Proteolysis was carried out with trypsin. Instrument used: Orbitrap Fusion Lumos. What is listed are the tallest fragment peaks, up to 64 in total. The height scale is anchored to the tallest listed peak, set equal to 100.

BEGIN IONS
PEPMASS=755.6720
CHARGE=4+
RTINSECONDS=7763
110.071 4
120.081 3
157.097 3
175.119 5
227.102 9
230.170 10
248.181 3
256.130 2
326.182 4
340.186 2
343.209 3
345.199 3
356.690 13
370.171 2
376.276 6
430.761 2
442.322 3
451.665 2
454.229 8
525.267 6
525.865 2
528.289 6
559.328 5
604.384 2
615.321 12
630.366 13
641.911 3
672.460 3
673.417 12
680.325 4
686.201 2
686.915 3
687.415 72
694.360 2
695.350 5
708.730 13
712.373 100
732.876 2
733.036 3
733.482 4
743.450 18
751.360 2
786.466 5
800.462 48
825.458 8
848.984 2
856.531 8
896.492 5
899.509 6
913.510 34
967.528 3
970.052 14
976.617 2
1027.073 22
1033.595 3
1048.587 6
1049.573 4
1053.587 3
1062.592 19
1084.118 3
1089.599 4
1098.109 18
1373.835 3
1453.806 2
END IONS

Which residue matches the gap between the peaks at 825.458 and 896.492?
gap=71.034; residue=alanine (A); residue mass=71.037

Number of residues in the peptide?
It contains 24 residues.

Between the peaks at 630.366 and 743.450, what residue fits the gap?
That is a gap of 113.084, so it matches leucine or isoleucine (L/I) (residue mass 113.084).

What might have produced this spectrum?
(tmt)-DTIALLC(cam)K(tmt)PEPELNAAIPSANPAR
Est. probability: 0.99

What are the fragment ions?
y1+ = 175.119 | internal PE = 227.102 | tag ion = 230.170 | internal PSA = 256.130 | y3-NH3+ = 326.182 | internal PEL = 340.186 | y3+ = 343.209 | b1+ = 345.199 | y7++ = 356.690 | internal PSAN = 370.171 | internal PELN = 454.229 | internal PELNA = 525.267 | y5+ = 528.289 | b3+ = 559.328 | y6+ = 615.321 | b4+ = 630.366 | internal PEPELN = 680.325 | b8++ = 687.415 | y7-H2O+ = 694.360 | y7-NH3+ = 695.350 | y7+ = 712.373 | b5+ = 743.450 | b10++ = 800.462 | y8+ = 825.458 | b11++ = 848.984 | b6+ = 856.531 | y9+ = 896.492 | b12++ = 913.510 | y10+ = 967.528 | b13++ = 970.052 | b14++ = 1027.073 | b15-H2O++ = 1053.587 | b15++ = 1062.592 | b16-NH3++ = 1089.599 | b16++ = 1098.109